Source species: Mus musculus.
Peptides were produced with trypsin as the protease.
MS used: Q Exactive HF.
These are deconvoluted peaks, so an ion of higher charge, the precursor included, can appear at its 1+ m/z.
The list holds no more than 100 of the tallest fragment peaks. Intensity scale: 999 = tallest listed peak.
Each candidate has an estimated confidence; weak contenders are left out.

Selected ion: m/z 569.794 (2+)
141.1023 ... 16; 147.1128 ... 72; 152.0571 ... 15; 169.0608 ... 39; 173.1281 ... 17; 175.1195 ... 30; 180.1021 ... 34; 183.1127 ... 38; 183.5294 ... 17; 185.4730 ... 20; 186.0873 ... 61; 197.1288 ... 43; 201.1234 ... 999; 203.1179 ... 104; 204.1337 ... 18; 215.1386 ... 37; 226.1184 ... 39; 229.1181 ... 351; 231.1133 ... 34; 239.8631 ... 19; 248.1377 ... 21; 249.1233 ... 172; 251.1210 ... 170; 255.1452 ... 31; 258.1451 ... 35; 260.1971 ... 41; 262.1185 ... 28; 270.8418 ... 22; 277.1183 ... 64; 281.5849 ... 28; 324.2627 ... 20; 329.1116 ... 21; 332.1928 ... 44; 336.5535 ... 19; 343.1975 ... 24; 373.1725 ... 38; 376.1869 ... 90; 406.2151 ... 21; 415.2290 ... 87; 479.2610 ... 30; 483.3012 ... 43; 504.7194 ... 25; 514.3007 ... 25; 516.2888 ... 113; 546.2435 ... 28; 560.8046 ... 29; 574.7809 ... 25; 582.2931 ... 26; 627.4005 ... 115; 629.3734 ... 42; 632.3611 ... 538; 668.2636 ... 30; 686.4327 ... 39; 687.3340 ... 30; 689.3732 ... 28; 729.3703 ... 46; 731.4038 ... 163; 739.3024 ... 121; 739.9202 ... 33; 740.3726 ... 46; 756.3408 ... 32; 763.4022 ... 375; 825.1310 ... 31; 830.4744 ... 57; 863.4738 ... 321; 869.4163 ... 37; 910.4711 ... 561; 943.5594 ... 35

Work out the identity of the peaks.
147.11,y1
260.20,y2
632.36,y6
763.40,y7
910.47,y8
229.12,b2
376.19,b3
546.24,b5-18
201.12,a2
373.17,int GSEV

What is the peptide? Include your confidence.
  DIFMGSEVIK, 98%

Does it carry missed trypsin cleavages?
Missed sites: 0.

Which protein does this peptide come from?
Nuclear RNA export factor 7 (Nxf7, Q80SZ6), residues 378 to 387.

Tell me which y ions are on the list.
y1, y2, y6, y7 and y8.